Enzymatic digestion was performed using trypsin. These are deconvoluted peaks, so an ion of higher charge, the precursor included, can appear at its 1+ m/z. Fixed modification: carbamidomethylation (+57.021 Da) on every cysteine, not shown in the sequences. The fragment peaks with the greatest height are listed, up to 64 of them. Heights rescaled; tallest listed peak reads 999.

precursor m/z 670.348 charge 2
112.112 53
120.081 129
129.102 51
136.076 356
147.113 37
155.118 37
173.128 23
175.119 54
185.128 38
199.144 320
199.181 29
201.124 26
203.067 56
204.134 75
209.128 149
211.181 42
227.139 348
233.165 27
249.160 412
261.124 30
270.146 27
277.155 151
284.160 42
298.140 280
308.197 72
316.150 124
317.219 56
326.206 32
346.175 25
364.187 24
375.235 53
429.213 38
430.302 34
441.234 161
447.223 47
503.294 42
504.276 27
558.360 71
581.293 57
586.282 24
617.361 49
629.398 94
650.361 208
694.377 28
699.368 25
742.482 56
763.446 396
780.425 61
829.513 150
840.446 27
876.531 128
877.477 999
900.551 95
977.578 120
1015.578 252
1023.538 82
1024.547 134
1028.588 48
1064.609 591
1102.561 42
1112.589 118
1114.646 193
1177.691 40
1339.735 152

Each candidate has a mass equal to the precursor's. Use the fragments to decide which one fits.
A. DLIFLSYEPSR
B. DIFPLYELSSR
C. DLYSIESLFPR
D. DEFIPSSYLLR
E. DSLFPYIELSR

Selected: E, DSLFPYIELSR.

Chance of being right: 0.99
Fragment ions:
877.477: y7
136.076: immonium Y
298.140: b3-H2O
1024.547: y8
120.081: immonium F
316.150: b3
780.425: y6
203.067: b2
175.119: y1
375.235: y3
617.361: y5
504.276: y4